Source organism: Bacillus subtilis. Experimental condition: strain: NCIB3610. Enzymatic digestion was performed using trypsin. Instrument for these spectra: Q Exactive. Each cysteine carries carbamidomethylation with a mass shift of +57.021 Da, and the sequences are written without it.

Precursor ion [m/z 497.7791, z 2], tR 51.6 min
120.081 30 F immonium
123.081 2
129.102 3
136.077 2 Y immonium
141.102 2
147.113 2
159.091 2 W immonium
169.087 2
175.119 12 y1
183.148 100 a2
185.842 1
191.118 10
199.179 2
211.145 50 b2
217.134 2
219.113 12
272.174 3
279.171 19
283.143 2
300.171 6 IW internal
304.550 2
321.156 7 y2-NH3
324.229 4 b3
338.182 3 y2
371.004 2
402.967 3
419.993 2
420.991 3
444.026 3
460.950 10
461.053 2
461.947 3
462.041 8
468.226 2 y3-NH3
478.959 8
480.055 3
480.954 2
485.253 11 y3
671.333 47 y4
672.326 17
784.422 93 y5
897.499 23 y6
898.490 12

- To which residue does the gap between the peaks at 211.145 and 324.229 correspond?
  The gap equals 113.084 and corresponds to leucine or isoleucine (L/I), which has a residue mass of 113.084.

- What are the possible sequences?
  PIIWFYR (high)

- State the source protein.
  UPF0053 protein YrkA (yrkA, P54428), residues 141 to 147; it is shared, with other genes numbering 1.

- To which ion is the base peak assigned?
  That peak, m/z 183.148, is a2: the first 2 residues (PI), charge 1+, minus CO.

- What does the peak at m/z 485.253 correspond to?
  The annotation at m/z 485.253 is y3, which stands for the last 3 residues (FYR), charge 1+.